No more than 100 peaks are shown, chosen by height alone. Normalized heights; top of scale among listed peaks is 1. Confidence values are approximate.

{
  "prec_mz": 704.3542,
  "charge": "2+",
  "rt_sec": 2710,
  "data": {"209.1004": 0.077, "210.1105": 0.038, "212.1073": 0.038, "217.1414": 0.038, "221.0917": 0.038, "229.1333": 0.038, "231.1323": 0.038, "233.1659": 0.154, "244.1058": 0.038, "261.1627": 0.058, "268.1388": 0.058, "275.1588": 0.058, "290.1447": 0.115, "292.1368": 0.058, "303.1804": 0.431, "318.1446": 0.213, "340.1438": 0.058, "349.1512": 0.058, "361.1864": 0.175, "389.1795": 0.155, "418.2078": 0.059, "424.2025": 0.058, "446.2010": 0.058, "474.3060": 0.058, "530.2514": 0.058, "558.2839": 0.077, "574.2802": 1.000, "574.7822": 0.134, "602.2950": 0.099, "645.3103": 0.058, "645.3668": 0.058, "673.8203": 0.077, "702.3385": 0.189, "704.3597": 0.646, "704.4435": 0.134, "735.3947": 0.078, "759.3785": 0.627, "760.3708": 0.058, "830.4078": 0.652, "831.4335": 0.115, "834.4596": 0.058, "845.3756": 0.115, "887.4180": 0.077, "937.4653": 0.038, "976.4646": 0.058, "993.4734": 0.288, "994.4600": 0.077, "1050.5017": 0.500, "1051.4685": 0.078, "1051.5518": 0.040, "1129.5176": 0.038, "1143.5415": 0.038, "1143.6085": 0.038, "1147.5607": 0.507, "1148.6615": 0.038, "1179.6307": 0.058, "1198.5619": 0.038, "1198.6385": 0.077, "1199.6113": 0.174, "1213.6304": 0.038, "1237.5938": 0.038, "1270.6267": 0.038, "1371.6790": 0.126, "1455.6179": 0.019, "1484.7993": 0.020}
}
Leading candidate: FLPGYAGGVQDGAR (0.99)
Modifications: none
Elemental formula: C63H94N18O19
Calculated mass: 1406.6943 Da
Annotated peaks:
574.2802  y12²⁺
830.4078  y9
704.3597  parent²⁺
759.3785  y8
1147.5607  y12
1050.5017  y11
303.1804  y3
993.4734  y10
318.1446  int(PGY)
233.1659  a2
574.7822  y12²⁺+i
418.2078  y4
261.1627  b2
349.1512  int(GYAG)
976.4646  y10-NH3
221.0917  int(GY)
229.1333  y2-NH3
1129.5176  y12-H2O

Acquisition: Sample organism: Oncorhynchus mykiss. Recorded for this sample: material: posterior intestinal mucosa; treatment: Yersinia ruckeri biotype 1 (CSF007-82) bath exposure; time: 3 days post exposure; extract: FASP tryptic digest. Proteolysis: trypsin. Measured on TripleTOF 5600.